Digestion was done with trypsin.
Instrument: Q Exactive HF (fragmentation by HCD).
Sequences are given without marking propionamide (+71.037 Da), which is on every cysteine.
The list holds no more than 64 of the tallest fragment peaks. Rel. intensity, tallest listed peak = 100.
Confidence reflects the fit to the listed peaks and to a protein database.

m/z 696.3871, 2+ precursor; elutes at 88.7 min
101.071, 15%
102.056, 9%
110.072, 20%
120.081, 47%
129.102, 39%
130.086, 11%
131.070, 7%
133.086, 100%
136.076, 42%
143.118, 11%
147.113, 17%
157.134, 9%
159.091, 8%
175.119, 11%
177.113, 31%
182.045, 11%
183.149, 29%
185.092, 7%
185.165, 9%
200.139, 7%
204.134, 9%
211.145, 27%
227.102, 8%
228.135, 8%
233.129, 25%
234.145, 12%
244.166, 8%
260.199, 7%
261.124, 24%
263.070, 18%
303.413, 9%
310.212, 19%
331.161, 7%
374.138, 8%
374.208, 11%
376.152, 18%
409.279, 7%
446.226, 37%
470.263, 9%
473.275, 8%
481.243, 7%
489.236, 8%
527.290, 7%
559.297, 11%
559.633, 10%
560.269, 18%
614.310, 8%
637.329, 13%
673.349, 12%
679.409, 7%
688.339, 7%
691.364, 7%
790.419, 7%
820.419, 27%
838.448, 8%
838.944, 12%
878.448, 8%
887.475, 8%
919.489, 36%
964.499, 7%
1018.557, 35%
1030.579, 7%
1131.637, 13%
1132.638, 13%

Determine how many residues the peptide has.
The peptide has 12 residues.

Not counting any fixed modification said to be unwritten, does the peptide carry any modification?
No.

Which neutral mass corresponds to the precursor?
It is 1390.760 Da, since (m/z − 1.00728) × 2 gives that value.

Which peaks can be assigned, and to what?
- 120.081: imm(F)
- 129.102: y1-H2O
- 130.086: y1-NH3
- 136.076: imm(Y)
- 147.113: y1
- 233.129: a2
- 234.145: y2
- 261.124: b2
- 310.212: PIV internal
- 331.161: y3-H2O
- 374.208: b3
- 409.279: PIVV internal
- 446.226: y4
- 473.275: b4
- 560.269: y5
- 673.349: y6
- 820.419: y7
- 919.489: y8
- 1018.557: y9
- 1131.637: y10
- 1132.638: y10 isotope

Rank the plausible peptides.
YPIVVFLNPDSK (99%)

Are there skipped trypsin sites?
No.

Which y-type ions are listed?
y1, y2, y4, y5, y6, y7, y8, y9 and y10.

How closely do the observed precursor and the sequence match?
The error is +7.2 ppm, given a calculated m/z of 696.3821.